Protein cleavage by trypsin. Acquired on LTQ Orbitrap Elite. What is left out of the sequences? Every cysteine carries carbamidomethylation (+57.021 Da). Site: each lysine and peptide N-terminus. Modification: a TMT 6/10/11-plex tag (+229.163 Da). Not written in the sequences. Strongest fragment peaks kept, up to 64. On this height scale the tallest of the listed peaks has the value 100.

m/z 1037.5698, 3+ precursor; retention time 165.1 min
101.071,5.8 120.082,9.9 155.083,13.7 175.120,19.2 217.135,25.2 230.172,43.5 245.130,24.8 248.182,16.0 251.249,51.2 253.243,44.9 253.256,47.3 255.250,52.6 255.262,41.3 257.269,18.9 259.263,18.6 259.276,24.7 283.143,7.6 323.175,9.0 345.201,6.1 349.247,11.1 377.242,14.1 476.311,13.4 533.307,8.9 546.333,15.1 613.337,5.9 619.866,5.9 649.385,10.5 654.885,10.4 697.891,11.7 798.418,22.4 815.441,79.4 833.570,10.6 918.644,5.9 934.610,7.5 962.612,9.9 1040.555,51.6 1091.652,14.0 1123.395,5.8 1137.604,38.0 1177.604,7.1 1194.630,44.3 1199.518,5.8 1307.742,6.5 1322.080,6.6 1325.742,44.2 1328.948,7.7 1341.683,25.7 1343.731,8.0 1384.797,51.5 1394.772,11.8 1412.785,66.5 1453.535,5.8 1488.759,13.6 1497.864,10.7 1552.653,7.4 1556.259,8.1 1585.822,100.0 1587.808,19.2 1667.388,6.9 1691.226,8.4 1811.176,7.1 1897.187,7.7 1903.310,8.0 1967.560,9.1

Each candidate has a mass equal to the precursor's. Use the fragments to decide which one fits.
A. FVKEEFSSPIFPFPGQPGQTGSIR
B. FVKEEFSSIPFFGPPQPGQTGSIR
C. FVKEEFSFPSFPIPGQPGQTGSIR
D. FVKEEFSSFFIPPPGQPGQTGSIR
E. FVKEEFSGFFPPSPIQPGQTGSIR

Answer: B (FVKEEFSSIPFFGPPQPGQTGSIR). The b and y ion matches total 14 for A, 18 for B, 11 for C, 13 for D and 11 for E.

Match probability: 99%
Fragment assignments: 101.07 = immonium Q, 120.08 = immonium F, 155.08 = int. GP, 175.12 = y1+, 217.14 = int. PF-CO, 230.17 = intact tag, 245.13 = int. PF, 283.14 = int. QPG, 323.18 = int. PPQ, 349.25 = a1+, 377.24 = b1+, 476.31 = b2+, 533.31 = y5+, 546.33 = b5++, 619.87 = b6++, 697.89 = b8-H2O++, 798.42 = y8-NH3+, 815.44 = y8+, 833.57 = b3+, 962.61 = b4+, 1040.56 = y10+, 1091.65 = b5+, 1137.60 = y11+, 1177.60 = y12-NH3+, 1194.63 = y12+, 1307.74 = b7-H2O+, 1325.74 = b7+, 1341.68 = y13+, 1384.80 = a8+, 1394.77 = b8-H2O+, 1412.79 = b8+, 1488.76 = y14+, 1585.82 = y15+